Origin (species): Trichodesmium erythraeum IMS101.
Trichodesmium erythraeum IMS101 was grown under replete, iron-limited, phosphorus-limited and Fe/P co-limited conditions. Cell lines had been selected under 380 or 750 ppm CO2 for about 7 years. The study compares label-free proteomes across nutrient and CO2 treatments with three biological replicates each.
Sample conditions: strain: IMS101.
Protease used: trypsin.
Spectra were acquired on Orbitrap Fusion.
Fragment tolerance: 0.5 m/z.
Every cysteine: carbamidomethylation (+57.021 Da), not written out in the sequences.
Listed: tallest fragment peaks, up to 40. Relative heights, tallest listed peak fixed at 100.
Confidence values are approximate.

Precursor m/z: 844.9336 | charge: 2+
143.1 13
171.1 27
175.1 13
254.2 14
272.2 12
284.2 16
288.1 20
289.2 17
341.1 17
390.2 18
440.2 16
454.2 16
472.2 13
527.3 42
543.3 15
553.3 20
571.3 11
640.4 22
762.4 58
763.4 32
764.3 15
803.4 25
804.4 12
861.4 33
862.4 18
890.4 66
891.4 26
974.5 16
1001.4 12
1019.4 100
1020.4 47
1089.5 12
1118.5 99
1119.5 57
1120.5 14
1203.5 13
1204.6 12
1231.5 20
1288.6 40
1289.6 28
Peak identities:
| m/z | ion |
|---|---|
| 175.1 | y(1) +R |
| 289.2 | y(3) +GG |
| 390.2 | y(4) +T |
| 527.3 | y(5) +H |
| 640.4 | y(6) +I |
| 803.4 | y(7) +Y |
| 890.4 | y(8) +S |
| 1019.4 | y(9) +E |
| 1118.5 | y(10) +V |
| 1231.5 | y(11) +L |
| 1288.6 | y(12) +G |
| 171.1 | b(2) +VA |
| 272.2 | b(3) +T |
| 571.3 | b(6) +EGL |
| 1001.4 | y(9)-H2O |
| 254.2 | b(3)-H2O |
| 440.2 | b(5)-H2O |
| 553.3 | b(6)-H2O |
| 143.1 | a(2) |
| 543.3 | a(6) |
| 804.4 | y(7) M+1 |
| 891.4 | y(8) M+1 |
| 1020.4 | y(9) M+1 |
| 1119.5 | y(10) M+1 |
| 1289.6 | y(12) M+1 |
Hits:
1) VATEGLVESYIHTGGR, very high, 99%
Modifications: none
Calculated mass: 1687.8529 Da
Matched intensity: 72%
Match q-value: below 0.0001
Protein match: Elongation factor Ts (tsf, Q116Q3)
Position in protein: 56-71
Observed mass: 1687.853 Da